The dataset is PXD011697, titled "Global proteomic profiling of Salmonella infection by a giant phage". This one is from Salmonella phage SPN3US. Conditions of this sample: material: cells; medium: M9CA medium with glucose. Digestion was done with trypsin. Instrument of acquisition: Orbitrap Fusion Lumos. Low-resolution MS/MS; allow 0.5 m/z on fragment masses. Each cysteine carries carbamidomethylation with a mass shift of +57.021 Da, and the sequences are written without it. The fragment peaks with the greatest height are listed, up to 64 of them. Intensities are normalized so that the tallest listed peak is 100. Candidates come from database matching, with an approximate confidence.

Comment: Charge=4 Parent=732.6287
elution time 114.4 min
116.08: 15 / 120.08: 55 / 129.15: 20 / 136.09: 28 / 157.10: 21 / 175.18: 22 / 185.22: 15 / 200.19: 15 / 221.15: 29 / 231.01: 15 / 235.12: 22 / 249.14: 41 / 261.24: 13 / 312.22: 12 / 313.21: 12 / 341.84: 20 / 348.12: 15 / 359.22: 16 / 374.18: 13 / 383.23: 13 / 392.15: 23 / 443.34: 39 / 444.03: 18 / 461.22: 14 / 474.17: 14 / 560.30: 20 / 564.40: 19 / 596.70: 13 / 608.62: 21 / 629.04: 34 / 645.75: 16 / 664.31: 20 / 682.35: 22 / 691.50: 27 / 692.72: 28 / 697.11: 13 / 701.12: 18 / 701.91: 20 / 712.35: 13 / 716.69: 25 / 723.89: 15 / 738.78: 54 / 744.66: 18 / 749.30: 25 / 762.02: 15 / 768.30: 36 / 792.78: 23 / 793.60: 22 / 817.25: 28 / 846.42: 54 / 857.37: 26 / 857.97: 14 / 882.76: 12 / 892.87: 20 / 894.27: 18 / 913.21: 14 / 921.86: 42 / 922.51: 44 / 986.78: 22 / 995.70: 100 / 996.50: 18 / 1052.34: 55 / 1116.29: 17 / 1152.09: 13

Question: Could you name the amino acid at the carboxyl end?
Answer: R, arginine.

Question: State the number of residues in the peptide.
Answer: It contains 25 residues.

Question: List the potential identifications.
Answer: M(ox)TE(me)SFAQLFEESLKEIETRPGSIVR 90%

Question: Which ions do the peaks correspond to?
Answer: F immonium (120.08); y1-18 (157.10); y1 (175.18); a2 (221.15); b2 (249.14); b3-18 (374.18); b3 (392.15); y8^2+ (443.34); b4-18 (461.22); y4 (474.17); y10^2+ (564.40); y11^2+ (629.04); y17^3+ (664.31); y18^3+ (701.91); y19^3+ (744.66); y20^3+ (768.30); y21^3+ (817.25); y22^3+ (846.42); y15^2+ (857.37); y16^2+ (921.86); y17^2+ (995.70); y18^2+ (1052.34); y19^2+ (1116.29); y20^2+ (1152.09)

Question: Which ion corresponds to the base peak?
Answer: The peak at m/z 995.70 is y17^2+: the last 17 residues (FEESLKEIETRPGSIVR), charge 2+.

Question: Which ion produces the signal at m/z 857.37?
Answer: m/z 857.37, ion y15^2+, the last 15 residues (ESLKEIETRPGSIVR), charge 2+.

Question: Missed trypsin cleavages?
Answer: Yes, 1; the enzyme did not cut after K14.

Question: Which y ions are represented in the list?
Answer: y1, y4, y8, y10, y11, y15, y16, y17, y18, y19, y20, y21 and y22.